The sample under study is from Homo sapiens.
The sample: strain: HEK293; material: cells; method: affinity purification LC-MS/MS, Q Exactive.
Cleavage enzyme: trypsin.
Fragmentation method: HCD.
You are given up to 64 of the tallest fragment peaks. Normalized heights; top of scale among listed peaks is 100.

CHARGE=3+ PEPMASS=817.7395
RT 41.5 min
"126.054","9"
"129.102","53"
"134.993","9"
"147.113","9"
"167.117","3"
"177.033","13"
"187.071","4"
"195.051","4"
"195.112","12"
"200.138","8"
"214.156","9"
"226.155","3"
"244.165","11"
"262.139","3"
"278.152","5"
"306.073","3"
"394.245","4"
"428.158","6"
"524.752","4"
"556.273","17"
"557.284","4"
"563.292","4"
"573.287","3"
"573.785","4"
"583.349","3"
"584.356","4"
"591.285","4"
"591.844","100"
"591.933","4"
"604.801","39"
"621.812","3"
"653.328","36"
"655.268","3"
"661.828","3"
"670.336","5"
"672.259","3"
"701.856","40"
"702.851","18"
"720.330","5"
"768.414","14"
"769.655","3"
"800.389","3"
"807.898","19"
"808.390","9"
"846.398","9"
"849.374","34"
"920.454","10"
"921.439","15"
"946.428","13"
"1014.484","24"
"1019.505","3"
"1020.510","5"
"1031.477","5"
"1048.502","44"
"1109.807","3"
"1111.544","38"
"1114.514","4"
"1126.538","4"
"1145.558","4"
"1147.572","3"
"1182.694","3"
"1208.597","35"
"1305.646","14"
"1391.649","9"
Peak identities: y_1 147.113 | y_2 278.152 | y_7 846.398 | y_9 1014.484 | y_10 1111.544 | y_10 2+ 556.273 | y_11 1208.597 | y_11 2+ 604.801 | y_12 1305.646 | y_12 2+ 653.328 | y_13 2+ 701.856 | b_2 200.138 | b_4 394.245 | b_11 1048.502 | b_11 2+ 524.752 | b_12 1145.558 | b_12 2+ 573.287 | b_13 2+ 621.812 | b_14 2+ 670.336 | y_1-H2O 129.102 | b_11-NH3 1031.477 | b_14-NH3 2+ 661.828 | a_11 1020.510 | internal-PP-CO 167.117 | internal-GE 187.071 | internal-PP 195.112 | internal-KP 226.155 | b_12 2+ isotope 573.785
Best hit: AKPPPGGGEQEPPPPPAPQDVEMK with an M+1 precursor
P(correct): 0.90
Mods: none; Elemental formula: C108H168N28O35S; Theoretical neutral mass: 2449.1948 Da; Intensity explained: 54%; Taxon: Homo sapiens